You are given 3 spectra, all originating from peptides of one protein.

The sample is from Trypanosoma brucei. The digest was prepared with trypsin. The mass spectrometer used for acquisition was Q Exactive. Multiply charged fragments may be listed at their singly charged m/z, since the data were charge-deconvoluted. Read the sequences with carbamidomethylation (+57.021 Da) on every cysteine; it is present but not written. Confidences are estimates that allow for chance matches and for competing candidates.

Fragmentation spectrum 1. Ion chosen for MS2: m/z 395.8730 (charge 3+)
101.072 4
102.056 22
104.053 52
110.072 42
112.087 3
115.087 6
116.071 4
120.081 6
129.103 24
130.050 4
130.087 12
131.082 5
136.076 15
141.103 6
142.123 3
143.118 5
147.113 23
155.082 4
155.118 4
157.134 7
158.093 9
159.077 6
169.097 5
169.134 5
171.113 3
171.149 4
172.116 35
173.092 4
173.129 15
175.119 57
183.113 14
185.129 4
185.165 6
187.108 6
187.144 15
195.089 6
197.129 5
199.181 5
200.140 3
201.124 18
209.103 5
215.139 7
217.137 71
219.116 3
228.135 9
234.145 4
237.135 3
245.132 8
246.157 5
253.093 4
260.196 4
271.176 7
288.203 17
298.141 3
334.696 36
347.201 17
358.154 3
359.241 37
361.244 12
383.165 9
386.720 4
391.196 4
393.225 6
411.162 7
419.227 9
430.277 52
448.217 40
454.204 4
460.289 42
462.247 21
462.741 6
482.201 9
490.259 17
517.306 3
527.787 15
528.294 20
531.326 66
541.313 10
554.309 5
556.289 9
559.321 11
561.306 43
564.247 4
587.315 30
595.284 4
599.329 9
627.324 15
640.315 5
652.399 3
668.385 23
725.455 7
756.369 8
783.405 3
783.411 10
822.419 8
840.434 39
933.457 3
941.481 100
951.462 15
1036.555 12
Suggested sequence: MLTGDHAITAR
Confidence: almost certain, 99%
Assigned peaks: 175.12 [y1], 246.16 [y2], 347.20 [y3], 460.29 [y4], 531.33 [y5], 668.39 [y6], 334.70 [y6²⁺], 783.41 [y7], 840.43 [y8], 941.48 [y9], 527.79 [y10²⁺], 245.13 [b2], 158.09 [y1-NH3], 822.42 [y8-H2O], 1036.56 [y10-H2O], 217.14 [a2], 131.08 [int(TG-CO)], 155.08 [int(TA-H2O)], 157.13 [int(AI-CO)], 159.08 [int(TG)], 173.09 [int(TA)], 185.13 [int(AI)], 187.14 [int(LT-CO)], 197.13 [int(LT-H2O)], 209.10 [int(HA)], 215.14 [int(LT)], 253.09 [int(DH)], 411.16 [int(TGDH)], 104.05 [imm. M], 110.07 [imm. H], 112.09 [imm. R-NH3]

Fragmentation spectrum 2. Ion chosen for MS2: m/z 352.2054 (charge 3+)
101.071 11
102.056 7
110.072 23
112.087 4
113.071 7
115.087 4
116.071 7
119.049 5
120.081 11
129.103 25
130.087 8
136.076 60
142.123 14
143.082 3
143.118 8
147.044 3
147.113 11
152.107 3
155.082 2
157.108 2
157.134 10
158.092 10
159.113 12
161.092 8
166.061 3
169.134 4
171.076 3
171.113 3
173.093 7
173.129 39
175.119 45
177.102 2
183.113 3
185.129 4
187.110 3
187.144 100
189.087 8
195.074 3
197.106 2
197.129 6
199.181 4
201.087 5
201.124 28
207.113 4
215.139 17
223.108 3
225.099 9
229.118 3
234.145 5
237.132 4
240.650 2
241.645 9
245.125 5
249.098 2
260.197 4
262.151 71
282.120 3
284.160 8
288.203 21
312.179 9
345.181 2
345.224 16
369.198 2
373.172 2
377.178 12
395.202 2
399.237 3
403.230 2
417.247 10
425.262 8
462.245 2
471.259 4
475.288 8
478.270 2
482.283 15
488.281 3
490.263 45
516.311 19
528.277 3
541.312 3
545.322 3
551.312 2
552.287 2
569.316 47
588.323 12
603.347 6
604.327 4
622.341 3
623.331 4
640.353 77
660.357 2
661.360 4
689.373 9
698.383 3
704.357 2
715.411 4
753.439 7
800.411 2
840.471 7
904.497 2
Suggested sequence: ITSLASHGLR
Confidence: almost certain, 99%
Assigned peaks: 175.12 [y1], 288.20 [y2], 345.22 [y3], 482.28 [y4], 241.65 [y4²⁺], 569.32 [y5], 640.35 [y6], 753.44 [y7], 840.47 [y8], 471.26 [y9²⁺], 215.14 [b2], 157.11 [y1-H2O], 158.09 [y1-NH3], 552.29 [y5-NH3], 622.34 [y6-H2O], 623.33 [y6-NH3], 197.13 [b2-H2O], 284.16 [b3-H2O], 187.14 [a2], 282.12 [int(SHG)], 395.20 [int(SHGL)], 110.07 [imm. H], 112.09 [imm. R-NH3]

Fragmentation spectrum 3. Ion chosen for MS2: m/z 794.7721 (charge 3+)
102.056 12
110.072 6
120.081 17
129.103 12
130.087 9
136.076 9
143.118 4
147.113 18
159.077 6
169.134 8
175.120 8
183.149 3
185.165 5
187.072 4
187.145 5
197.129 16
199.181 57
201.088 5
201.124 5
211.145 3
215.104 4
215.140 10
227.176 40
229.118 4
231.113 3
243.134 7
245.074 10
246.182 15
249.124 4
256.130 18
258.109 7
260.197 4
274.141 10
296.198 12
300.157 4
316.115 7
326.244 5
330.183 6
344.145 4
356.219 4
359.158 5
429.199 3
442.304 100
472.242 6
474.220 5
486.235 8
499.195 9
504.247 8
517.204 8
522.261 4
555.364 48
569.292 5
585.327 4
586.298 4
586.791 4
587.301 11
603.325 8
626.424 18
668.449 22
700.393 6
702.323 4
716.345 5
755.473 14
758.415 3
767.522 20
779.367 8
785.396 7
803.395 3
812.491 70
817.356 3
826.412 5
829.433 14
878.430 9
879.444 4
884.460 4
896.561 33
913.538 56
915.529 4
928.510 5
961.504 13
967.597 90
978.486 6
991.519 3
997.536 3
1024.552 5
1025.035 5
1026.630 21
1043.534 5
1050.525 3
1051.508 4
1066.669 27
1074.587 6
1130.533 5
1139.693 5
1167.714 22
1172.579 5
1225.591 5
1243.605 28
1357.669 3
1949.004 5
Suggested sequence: IIESSGLEVDEALLTGEALPVVK
Confidence: almost certain, 99%
Assigned peaks: 147.11 [y1], 246.18 [y2], 442.30 [y4], 626.42 [y6], 755.47 [y7], 812.49 [y8], 913.54 [y9], 1026.63 [y10], 1139.69 [y11], 227.18 [b2], 356.22 [b3], 587.30 [b6], 700.39 [b7], 829.43 [b8], 928.51 [b9], 1043.53 [b10], 1172.58 [b11], 1243.61 [b12], 129.10 [y1-H2O], 130.09 [y1-NH3], 569.29 [b6-H2O], 1225.59 [b12-H2O], 199.18 [a2], 159.08 [int(TG)], 169.13 [int(PV-CO)], 183.15 [int(LP-CO)], 187.07 [int(GE)], 187.15 [int(LT-CO)], 197.13 [int(PV)], 201.09 [int(EA)], 201.12 [int(EV-CO)], 211.15 [int(LP)], 215.10 [int(VD)], 215.14 [int(LT)], 229.12 [int(EV)], 243.13 [int(IE)], 258.11 [int(GEA)], 296.20 [int(PVV)], 300.16 [int(GLE)], 316.12 [int(DEA)], 344.15 [int(EVD)], 359.16 [int(TGEA)], 429.20 [int(DEAL)], 102.06 [imm. E]

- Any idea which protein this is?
  Calcium motive p-type ATPase, putative (Tb09.244.2570, Q38CW7).

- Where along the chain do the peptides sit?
  IIESSGLEVDEALLTGEALPVVK (186-208), ITSLASHGLR (540-549), MLTGDHAITAR (616-626).

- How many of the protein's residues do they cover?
  Of 1041 residues, they cover 44 (4%).